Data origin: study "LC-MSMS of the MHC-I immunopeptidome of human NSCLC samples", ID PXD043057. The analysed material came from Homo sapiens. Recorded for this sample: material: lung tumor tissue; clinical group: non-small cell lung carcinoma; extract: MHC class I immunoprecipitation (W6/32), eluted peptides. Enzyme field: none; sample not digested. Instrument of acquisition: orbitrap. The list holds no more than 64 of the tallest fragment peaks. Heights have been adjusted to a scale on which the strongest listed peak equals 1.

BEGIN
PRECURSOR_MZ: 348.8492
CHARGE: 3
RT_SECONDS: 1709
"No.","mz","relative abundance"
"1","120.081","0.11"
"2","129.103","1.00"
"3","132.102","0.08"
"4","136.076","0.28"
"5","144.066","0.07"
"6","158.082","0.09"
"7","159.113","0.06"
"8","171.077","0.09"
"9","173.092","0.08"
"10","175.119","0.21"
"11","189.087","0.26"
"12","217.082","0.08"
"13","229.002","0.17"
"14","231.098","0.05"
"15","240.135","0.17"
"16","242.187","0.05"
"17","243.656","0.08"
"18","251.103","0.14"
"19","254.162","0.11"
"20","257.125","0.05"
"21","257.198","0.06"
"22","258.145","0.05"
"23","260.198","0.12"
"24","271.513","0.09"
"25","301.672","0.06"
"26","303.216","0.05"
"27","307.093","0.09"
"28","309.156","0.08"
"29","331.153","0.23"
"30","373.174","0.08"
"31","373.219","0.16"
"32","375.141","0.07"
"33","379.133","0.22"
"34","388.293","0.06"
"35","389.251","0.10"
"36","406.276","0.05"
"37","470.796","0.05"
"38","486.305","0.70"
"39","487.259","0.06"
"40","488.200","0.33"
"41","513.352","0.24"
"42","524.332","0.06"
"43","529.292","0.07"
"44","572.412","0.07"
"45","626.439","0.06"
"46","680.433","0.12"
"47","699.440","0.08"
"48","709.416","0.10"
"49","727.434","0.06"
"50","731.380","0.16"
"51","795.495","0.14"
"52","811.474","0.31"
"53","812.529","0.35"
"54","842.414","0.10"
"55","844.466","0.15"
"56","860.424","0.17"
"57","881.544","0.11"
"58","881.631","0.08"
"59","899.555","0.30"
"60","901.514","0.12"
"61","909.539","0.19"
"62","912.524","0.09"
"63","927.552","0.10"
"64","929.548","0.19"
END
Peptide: KEDDAPRTI 99%
Mods: none
Molecular formula: C43H73N13O17
Monoisotopic mass: 1043.5247 Da
Intensity explained: 17%
Backbone bonds with an ion: 6 of 8
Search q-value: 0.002
Protein match: Transcriptional repressor protein YY1 (YY1, P25490)
Position in protein: 288-296
Taxon: Homo sapiens
Residues the ladder does not order: K1-E2, R7-T8
Labelled peaks:
  132.102 y(1)+
  240.135 b(2)-H2O+
  243.656 y(4)++
  258.145 b(2)+
  373.174 b(3)+
  389.251 y(3)+
  486.305 y(4)+
  488.200 b(4)+